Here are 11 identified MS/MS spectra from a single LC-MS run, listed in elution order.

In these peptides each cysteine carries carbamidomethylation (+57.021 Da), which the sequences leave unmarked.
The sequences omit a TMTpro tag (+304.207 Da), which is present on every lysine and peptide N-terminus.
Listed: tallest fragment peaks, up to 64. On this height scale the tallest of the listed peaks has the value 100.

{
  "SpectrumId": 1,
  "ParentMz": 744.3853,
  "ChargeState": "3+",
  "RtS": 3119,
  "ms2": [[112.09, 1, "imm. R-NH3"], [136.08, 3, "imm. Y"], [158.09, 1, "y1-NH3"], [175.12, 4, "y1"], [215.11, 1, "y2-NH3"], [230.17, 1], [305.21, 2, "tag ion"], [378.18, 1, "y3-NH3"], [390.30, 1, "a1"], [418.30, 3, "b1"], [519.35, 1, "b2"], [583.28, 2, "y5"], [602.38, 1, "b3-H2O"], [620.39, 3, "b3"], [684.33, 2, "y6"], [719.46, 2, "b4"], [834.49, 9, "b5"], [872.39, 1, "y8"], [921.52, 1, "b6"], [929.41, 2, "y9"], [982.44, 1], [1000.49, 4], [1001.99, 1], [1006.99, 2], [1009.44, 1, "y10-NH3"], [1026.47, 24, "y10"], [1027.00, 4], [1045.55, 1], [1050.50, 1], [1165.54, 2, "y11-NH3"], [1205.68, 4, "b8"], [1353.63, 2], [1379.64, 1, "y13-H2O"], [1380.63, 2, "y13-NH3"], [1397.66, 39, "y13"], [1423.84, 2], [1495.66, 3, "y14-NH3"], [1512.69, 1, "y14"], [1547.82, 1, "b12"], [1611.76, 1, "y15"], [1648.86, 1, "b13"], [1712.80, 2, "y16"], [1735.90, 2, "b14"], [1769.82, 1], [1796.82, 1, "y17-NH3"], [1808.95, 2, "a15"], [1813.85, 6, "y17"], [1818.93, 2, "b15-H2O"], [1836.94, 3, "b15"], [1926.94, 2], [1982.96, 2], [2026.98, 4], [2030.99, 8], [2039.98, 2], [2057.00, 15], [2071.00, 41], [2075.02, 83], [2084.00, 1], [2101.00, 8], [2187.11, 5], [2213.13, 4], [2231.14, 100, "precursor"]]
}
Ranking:
1) LTTVDSQRPGGMTSTYGR	0.99

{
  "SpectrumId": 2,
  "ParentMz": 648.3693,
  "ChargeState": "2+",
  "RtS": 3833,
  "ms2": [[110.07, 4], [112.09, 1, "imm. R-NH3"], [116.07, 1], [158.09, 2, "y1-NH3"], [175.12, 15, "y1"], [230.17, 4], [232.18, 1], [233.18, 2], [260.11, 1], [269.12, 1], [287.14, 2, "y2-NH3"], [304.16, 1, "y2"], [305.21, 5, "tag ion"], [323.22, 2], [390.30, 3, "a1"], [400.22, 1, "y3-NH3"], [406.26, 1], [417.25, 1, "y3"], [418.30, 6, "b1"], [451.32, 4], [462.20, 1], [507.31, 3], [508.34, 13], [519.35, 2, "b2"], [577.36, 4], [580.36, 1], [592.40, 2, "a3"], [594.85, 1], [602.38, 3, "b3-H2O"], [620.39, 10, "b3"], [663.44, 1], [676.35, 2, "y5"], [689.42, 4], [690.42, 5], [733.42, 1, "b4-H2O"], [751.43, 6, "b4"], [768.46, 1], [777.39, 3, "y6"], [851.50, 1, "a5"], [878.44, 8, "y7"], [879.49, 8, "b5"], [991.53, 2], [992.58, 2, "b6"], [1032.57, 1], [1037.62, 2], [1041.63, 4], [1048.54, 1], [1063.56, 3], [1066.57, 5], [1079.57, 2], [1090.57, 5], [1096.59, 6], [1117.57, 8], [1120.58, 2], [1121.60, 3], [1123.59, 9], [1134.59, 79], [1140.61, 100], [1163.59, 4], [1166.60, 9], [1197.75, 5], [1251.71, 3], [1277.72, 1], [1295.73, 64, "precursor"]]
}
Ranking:
1) ITTMQLER	0.99

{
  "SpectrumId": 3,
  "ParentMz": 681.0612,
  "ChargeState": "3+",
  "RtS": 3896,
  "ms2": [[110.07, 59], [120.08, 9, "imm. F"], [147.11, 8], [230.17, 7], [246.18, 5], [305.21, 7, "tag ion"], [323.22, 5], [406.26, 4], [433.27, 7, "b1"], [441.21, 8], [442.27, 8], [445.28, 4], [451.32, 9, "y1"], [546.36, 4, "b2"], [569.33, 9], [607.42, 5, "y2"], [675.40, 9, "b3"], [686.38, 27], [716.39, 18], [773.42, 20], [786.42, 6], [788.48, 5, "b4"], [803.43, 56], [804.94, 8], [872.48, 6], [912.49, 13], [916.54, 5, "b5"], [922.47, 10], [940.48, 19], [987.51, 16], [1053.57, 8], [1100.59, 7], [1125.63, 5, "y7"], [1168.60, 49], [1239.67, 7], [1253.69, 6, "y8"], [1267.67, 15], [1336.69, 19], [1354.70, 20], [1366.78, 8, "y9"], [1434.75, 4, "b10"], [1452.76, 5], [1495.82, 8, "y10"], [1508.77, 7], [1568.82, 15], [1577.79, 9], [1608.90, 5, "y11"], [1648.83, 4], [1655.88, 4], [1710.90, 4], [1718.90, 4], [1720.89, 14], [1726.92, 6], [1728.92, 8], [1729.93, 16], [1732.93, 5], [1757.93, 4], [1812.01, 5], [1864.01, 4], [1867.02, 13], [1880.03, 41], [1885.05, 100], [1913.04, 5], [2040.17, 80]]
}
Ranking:
1) QIEIQFAQGDRK	0.90

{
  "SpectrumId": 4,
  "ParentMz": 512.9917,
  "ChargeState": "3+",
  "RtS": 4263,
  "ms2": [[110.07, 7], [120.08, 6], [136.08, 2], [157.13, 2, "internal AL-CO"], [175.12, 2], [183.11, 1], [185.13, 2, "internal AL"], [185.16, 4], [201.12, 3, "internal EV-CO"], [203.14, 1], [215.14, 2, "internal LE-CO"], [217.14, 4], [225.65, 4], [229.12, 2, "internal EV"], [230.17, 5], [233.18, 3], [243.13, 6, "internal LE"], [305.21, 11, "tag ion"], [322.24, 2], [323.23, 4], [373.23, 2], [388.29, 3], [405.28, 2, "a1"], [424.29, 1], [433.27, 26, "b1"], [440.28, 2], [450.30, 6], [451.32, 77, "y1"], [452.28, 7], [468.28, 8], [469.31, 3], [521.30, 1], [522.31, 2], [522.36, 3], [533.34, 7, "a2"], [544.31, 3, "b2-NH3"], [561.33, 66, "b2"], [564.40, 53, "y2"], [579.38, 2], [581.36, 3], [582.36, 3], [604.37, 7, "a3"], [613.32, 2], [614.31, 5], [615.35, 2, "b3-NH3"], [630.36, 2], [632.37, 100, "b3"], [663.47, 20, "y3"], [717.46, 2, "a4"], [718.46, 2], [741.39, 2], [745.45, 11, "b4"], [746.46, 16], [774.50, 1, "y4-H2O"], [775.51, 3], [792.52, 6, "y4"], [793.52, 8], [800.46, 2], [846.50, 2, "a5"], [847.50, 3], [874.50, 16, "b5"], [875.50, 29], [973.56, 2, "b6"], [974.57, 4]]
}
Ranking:
1) QQALEVIK	0.99

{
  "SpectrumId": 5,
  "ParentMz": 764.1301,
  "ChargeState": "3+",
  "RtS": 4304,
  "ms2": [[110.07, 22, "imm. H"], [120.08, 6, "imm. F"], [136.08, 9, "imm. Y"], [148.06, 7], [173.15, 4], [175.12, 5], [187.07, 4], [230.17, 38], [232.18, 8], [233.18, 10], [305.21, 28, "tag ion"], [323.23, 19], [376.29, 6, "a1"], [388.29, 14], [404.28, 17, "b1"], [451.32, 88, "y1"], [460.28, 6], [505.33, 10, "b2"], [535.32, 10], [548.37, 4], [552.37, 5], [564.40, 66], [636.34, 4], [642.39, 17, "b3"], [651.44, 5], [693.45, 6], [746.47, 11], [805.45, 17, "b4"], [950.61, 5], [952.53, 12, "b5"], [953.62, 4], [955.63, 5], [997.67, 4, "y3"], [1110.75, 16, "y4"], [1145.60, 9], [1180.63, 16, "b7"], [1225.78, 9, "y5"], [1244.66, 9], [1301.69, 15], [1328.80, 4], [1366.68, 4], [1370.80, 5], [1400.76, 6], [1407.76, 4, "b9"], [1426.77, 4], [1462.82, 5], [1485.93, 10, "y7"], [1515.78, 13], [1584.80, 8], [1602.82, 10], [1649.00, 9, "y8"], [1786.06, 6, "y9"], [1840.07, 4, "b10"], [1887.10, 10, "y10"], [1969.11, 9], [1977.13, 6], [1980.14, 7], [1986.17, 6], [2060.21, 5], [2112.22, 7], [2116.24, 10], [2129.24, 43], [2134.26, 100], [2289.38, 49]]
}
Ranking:
1) VTHYFIDLNKK	0.99

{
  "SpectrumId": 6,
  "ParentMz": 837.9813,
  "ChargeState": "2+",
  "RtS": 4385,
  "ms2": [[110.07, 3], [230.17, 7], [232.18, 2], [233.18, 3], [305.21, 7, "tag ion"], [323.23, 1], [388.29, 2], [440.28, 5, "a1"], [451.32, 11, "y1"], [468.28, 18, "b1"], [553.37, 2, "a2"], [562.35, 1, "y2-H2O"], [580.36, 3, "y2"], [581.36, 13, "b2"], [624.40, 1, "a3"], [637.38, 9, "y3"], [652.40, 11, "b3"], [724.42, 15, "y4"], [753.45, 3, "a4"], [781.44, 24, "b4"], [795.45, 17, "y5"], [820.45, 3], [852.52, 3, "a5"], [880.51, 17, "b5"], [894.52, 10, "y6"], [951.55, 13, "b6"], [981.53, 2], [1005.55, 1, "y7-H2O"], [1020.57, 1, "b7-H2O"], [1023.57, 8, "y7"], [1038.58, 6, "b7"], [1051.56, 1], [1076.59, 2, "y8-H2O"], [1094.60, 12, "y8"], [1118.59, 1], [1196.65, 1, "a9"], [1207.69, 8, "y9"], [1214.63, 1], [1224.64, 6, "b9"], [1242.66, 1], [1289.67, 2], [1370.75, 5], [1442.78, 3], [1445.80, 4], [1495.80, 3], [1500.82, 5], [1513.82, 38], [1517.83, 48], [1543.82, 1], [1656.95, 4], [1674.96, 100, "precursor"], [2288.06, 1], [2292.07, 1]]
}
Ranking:
1) YLAEVASGEK	0.99

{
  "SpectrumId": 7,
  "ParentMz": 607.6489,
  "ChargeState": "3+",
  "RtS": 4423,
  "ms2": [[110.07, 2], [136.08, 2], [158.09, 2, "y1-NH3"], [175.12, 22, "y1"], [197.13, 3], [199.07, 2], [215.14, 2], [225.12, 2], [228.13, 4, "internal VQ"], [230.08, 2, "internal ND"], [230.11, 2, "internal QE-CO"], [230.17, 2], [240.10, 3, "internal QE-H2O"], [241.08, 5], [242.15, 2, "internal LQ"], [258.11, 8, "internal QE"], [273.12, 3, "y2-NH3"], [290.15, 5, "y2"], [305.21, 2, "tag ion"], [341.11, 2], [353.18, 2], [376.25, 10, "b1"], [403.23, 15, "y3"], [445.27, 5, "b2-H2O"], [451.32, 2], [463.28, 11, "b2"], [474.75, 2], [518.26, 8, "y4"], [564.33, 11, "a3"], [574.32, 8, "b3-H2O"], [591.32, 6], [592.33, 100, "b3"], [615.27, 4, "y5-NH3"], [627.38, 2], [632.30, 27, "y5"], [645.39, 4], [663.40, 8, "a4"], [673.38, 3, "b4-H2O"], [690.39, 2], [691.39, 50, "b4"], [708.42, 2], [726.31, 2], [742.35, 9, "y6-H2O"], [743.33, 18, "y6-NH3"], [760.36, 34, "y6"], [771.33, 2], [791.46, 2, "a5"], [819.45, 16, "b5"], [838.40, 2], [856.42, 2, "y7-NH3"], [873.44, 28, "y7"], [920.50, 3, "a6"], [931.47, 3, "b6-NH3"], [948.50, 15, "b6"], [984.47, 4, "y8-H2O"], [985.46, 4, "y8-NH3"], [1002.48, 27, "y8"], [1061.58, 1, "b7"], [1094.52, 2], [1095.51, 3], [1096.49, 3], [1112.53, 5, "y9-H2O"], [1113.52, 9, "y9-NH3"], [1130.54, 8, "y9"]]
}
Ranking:
1) ASEVQELQNDLDR	0.99

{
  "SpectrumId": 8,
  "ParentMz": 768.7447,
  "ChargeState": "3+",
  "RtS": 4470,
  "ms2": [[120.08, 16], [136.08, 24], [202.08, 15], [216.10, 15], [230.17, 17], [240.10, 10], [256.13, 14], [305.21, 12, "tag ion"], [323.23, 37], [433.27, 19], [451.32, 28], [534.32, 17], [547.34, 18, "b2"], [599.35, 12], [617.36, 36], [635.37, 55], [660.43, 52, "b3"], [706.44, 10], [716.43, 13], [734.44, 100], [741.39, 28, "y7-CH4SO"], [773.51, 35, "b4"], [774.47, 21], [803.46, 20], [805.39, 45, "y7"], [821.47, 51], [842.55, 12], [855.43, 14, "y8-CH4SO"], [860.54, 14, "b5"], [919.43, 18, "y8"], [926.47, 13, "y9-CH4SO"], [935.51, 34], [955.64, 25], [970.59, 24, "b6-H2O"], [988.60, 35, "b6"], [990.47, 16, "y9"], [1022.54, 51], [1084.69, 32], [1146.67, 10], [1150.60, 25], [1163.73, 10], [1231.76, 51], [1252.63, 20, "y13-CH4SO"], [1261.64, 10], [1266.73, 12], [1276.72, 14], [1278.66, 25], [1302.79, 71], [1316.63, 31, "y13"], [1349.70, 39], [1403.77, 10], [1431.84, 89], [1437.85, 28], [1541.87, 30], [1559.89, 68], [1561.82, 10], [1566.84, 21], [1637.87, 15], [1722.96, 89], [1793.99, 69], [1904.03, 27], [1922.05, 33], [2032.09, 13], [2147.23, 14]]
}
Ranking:
1) ELLLSQPGTAANPTSPM[Oxidation]TR	0.90

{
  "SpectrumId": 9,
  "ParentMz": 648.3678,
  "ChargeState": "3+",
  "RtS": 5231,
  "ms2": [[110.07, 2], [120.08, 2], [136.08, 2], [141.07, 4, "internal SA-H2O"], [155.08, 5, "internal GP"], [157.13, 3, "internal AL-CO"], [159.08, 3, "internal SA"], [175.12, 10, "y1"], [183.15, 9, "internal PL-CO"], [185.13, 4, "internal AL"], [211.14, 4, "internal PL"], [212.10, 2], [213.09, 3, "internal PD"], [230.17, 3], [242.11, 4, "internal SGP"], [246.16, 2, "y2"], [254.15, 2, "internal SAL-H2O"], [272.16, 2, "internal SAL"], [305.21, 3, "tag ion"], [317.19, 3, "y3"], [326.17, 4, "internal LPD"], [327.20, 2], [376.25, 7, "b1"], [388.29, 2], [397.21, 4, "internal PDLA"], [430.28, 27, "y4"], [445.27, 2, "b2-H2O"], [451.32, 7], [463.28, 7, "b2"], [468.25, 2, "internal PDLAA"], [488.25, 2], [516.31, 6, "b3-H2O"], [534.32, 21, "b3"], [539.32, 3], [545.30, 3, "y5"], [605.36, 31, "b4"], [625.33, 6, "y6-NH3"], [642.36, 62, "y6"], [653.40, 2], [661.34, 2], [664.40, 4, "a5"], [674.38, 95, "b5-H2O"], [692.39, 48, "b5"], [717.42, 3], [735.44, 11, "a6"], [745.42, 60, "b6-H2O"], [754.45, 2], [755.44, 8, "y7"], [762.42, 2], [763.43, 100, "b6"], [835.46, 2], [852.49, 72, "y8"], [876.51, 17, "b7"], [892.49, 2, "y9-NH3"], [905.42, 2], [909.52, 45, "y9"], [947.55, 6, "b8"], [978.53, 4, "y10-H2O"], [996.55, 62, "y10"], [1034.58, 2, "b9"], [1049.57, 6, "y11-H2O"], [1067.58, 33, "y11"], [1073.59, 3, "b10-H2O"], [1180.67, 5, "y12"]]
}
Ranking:
1) ASAASALASGPLPDLAAR	0.99

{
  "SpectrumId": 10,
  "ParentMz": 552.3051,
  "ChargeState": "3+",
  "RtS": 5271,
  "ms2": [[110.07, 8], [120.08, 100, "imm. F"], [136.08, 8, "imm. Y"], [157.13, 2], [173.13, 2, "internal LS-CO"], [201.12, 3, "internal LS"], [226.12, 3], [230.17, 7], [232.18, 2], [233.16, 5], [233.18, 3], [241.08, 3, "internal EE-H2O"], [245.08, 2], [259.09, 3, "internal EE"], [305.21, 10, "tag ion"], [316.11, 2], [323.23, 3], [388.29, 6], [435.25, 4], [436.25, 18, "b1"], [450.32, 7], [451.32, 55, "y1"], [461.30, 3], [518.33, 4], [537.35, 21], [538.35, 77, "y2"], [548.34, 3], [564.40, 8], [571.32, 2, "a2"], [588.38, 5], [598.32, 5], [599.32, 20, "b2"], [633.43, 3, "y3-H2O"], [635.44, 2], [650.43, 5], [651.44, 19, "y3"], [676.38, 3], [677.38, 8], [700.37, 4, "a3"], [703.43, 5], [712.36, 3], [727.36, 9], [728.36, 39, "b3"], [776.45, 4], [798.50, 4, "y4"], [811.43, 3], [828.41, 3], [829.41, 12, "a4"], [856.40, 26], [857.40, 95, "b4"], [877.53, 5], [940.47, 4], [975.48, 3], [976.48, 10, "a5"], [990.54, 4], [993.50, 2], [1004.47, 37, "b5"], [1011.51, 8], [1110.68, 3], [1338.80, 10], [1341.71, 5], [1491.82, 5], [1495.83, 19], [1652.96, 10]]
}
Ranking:
1) MYEEFLSK	0.99

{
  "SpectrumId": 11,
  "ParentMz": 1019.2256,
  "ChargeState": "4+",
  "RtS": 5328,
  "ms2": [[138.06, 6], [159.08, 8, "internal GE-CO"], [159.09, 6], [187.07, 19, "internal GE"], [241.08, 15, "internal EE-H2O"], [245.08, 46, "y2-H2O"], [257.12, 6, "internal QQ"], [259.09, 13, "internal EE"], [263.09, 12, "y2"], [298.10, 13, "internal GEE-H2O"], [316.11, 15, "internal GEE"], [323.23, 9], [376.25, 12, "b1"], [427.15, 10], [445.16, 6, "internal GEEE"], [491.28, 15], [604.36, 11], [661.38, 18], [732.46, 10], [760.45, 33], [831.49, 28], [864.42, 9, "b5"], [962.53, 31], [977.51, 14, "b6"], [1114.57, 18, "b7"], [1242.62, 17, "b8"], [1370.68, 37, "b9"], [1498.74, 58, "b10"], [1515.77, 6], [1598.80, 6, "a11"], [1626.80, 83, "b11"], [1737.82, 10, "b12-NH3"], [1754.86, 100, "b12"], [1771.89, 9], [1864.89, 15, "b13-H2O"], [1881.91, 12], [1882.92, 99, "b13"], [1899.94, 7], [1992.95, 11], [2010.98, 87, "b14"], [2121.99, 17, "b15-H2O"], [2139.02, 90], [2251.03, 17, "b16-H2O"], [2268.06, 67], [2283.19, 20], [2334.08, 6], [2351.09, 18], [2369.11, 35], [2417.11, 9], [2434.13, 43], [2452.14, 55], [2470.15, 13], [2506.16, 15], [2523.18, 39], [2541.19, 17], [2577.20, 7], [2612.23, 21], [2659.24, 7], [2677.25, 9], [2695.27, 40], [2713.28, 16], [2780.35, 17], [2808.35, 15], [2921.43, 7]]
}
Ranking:
1) AACEQLHQQQQQQQEETTAATLLLQGEEEGEED	0.90

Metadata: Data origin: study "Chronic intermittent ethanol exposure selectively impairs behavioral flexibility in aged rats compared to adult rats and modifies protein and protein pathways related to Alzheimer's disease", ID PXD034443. In terms of species, the sample is from Rattus norvegicus. Experimental condition: material: hippocampus; time: young adult (8 weeks old at start); tmt mix: ethanol gavage and water gavage rats; fraction: 5. Protease: trypsin. Which instrument? Q Exactive HF.